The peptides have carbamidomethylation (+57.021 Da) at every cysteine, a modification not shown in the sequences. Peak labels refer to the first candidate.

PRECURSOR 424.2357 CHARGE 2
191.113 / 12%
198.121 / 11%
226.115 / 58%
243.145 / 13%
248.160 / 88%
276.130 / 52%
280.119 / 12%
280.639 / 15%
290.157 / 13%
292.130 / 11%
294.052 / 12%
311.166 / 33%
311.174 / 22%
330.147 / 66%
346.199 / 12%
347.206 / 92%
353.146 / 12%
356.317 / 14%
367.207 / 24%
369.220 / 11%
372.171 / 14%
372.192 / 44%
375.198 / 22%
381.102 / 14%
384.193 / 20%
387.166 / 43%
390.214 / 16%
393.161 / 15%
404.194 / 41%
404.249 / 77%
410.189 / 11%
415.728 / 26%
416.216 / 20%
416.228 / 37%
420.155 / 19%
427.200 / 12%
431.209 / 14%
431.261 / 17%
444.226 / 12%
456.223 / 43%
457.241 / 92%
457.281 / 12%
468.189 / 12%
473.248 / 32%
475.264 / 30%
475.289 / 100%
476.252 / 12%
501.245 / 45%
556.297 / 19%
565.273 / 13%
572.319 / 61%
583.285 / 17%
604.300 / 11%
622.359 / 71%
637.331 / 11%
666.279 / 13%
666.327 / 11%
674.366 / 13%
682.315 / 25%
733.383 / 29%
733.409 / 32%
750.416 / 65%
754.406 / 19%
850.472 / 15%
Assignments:
| m/z | ion |
|---|---|
| 248.160 | y2 |
| 404.249 | y4 |
| 475.289 | y5 |
| 622.359 | y6 |
| 750.416 | y7 |
| 226.115 | b2 |
| 444.226 | b4 |
| 501.245 | b5 |
| 457.281 | y5-H2O |
| 733.383 | y7-NH3 |
| 427.200 | b4-NH3 |
| 583.285 | b6-NH3 |
| 198.121 | a2 |
| 416.228 | a4 |
| 473.248 | a5 |
| 415.728 | precursor-NH3++ |
| 404.194 | int(QFAG) |
Likeliest peptide: PQFAGVTK [99%]
Mods: none
Calculated monoisotopic mass: 846.4600 Da
Intensity explained: 39%
Precursor neutral mass: 846.457 Da
Termini: one end was not made by the enzyme

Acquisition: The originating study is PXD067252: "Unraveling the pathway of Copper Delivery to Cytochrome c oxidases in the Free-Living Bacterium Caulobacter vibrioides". Species sampled: Caulobacter vibrioides NA1000. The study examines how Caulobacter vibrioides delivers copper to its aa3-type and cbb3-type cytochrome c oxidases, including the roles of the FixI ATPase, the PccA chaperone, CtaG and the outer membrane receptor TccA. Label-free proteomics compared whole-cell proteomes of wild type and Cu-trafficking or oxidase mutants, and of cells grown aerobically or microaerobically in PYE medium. Conditions of this sample: strain: NA1000; material: whole cells. The proteins were cleaved with trypsin. Which instrument? timsTOF Pro.